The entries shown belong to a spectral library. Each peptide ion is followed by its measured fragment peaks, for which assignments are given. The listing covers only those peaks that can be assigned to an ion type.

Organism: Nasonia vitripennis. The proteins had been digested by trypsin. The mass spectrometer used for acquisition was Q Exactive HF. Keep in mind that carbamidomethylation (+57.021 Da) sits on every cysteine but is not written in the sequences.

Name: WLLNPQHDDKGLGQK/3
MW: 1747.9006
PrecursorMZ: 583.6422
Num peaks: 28
129.102 48 y1-H2O
130.086 11 y1-NH3
147.113 17 y1
159.091 59 W immonium
198.126 7 internal-PQ-CO
226.118 18 internal-PQ
228.134 13 internal-LN
272.174 94 a2
300.170 30 b2
332.193 10 y3
499.254 10 y9 2+
502.299 13 y5
554.775 8 y10-NH3 2+
577.964 20 prec-NH3 3+
578.298 26 prec-NH3 3+ isotope
602.806 10 y11-H2O 2+
603.302 10 y11-NH3 2+
611.812 100 y11 2+
630.398 10 y6
660.317 12 y12-NH3 2+
668.833 27 y12 2+
716.367 8 y13-H2O 2+
725.375 45 y13 2+
745.425 9 y7
781.917 26 y14 2+
860.448 14 y8
997.503 26 y9
1222.613 13 y11
How sure: 99%